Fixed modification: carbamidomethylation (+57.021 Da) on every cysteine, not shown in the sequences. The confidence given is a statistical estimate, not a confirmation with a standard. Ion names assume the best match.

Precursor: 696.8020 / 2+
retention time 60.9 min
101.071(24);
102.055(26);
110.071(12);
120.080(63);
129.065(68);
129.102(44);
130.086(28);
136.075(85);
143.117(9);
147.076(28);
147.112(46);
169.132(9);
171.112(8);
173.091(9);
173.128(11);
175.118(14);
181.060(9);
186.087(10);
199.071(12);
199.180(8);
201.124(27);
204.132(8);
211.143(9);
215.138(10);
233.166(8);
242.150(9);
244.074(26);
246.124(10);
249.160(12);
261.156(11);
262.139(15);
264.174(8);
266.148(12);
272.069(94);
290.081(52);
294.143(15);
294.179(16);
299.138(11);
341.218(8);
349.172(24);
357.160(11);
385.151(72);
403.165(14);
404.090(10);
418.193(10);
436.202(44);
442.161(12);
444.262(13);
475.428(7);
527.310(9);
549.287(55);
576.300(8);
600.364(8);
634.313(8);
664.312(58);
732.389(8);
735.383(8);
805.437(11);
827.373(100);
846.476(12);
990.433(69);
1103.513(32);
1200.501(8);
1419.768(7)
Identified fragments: 102.055 a_1 | 129.102 y_1-18 | 130.086 y_1-17 | 136.075 Y immonium | 147.112 y_1 | 173.128 internal LS-28 | 201.124 internal LS | 262.139 y_2 | 272.069 b_2-18 | 290.081 b_2 | 349.172 y_3 | 385.151 b_3-18 | 403.165 b_3 | 418.193 y_4-18 | 436.202 y_4 | 442.161 internal YYD | 549.287 y_5 | 664.312 y_6 | 827.373 y_7 | 990.433 y_8 | 1103.513 y_9
Peptide matches:
* ECLYYDLSSDK (prob. 0.99)
Formula: C60H89N13O23S
Precursor error: -1.5 ppm
Bond coverage: 9 of 10
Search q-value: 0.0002
Protein match: Protein ERP4 (ERP4, Q12450)
Position in protein: 37-47

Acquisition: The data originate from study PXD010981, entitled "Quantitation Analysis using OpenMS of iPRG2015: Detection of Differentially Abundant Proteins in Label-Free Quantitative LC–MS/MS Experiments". Sample species: Saccharomyces cerevisiae. Recorded for this sample: strain: S288c (ATCC 204508); material: tryptic digest of whole cells with spiked-in protein digests; spike-in mixture: sample 1. Proteins were subjected to digestion with trypsin. The spectra come from Q Exactive, and fragmentation was by HCD.